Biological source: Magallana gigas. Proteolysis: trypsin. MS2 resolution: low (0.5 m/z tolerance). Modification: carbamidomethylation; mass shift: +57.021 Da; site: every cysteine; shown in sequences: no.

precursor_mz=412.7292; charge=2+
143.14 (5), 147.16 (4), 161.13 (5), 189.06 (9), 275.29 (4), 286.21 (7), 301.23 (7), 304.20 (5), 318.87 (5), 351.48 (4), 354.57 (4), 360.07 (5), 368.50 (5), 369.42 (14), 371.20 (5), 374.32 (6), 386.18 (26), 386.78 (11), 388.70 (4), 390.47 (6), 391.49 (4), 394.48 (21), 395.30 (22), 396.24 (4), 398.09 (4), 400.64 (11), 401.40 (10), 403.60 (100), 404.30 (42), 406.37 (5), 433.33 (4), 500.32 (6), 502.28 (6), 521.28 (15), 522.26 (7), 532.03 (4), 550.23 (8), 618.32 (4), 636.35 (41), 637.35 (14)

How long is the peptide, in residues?
7 amino acid residues.

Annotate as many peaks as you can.
* 147.16 = y1
* 161.13 = a2
* 189.06 = b2
* 275.29 = y2
* 286.21 = b3-H2O
* 304.20 = b3
* 369.42 = y6^2
* 374.32 = y3
* 403.60 = p-H2O^2
* 521.28 = y4
* 550.23 = b5
* 618.32 = y5-H2O
* 636.35 = y5
* 637.35 = y5 M+1

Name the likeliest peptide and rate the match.
STDFVKK
Estimated confidence: 99%